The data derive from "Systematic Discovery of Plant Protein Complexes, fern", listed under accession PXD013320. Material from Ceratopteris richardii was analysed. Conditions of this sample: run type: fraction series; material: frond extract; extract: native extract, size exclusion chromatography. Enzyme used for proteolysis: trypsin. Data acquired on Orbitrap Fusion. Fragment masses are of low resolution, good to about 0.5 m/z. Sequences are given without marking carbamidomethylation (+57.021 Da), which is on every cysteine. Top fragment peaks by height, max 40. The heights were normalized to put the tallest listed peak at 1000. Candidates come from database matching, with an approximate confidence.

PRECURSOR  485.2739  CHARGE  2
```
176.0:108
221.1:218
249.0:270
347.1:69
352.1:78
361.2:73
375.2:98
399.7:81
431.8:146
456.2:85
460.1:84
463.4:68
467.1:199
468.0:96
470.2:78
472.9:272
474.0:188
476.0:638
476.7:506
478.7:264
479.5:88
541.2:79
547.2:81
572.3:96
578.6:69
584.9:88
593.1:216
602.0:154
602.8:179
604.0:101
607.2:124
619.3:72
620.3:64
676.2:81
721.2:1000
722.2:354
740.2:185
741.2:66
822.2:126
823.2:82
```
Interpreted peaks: y3 +LSK (347.1) | y4 +I (460.1) | y5 +F (607.2) | y6 +N (721.2) | y6²⁺ (361.2) | y7 +T (822.2) | b2 +FT (249.0) | y6-H2O²⁺ (352.1) | a2 (221.1) | prec-H2O²⁺ (476.0) | y6 iso1 (722.2)
Candidates, best first:
  FTNFILSK: 99%
Intensity explained: 44%
Bonds covered: 5 of 7
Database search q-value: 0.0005
Species: Ceratopteris richardii
Neutral mass: 968.533 Da